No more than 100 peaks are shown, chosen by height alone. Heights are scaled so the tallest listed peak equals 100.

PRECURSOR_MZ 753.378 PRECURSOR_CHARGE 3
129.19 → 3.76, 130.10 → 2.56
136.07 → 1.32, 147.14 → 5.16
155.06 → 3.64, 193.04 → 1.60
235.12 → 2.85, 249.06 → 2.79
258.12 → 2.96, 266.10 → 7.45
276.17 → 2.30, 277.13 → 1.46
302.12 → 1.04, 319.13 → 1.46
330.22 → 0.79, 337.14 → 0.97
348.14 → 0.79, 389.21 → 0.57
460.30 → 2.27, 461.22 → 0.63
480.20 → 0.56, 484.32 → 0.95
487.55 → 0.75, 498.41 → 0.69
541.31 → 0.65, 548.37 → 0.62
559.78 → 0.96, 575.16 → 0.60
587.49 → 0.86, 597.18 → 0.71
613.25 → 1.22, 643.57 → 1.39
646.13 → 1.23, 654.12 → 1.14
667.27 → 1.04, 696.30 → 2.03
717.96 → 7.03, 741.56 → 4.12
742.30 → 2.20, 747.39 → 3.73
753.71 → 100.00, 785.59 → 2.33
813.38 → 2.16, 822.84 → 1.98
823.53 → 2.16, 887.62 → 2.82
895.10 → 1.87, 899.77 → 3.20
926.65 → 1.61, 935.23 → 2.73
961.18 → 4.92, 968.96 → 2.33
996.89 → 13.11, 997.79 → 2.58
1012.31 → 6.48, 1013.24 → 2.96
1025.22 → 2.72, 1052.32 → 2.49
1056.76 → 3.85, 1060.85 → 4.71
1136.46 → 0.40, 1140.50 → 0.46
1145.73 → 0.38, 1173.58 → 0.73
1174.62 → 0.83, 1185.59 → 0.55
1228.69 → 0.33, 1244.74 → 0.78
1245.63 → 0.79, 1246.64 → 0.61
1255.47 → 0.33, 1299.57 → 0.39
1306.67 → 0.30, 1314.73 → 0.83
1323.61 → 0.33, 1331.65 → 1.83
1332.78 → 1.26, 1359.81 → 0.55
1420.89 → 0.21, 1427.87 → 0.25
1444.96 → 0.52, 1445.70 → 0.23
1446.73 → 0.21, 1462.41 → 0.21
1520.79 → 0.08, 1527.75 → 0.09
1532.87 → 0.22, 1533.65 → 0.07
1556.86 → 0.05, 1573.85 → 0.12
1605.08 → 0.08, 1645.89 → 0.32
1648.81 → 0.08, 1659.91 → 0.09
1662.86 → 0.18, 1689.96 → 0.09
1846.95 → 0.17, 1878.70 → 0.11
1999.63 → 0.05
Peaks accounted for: y1 = 147.14 | y2 = 276.17 | y3 = 389.21 | y4 = 460.30 | y5 = 575.16 | y10 = 1173.58 | y10++ = 587.49 | y11 = 1244.74 | y12 = 1331.65 | y13 = 1444.96 | y14 = 1573.85 | y15++ = 822.84 | y16++ = 887.62 | y17++ = 961.18 | y18++ = 996.89 | y19++ = 1060.85 | b2 = 266.10 | b3 = 337.14 | b4 = 484.32 | b5 = 613.25 | b7 = 813.38 | b14++ = 785.59 | b16++ = 899.77 | b17++ = 935.23 | y1-H2O = 129.19 | y2-H2O = 258.12 | y12-NH3 = 1314.73 | b2-NH3 = 249.06 | b3-H2O = 319.13 | b6-NH3 = 667.27 | parent-H2O+++ = 747.39 | y4 M+1 = 461.22 | y12 M+1 = 1332.78
Best match: HQAFEAELSANQSRIDALEK selected as M+1 (confidence 0.50) or HQAFEAELSANQ[+0.9840]SRIDALEK (confidence 0.30) or HQAFEAELSAN[+0.9840]QSRIDALEK (confidence 0.05)
Protein match: Spectrin alpha chain, non-erythrocytic 1 (Sptan1, P16546)
Position in protein: 614-633
Precursor neutral mass: 2257.112 Da (M+1 peak)

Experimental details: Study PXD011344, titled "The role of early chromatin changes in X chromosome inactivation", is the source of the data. Origin (species): Mus musculus. The sample: strain: TX1072 female embryonic stem cell line or derived clone; material: embryonic stem cell nuclear extract; extract: anti-FLAG immunoprecipitation, on-bead digest. Digested with trypsin. The fragmentation method was HCD, and the measurements were made on Orbitrap Fusion. Low-resolution MS/MS; allow 0.5 m/z on fragment masses.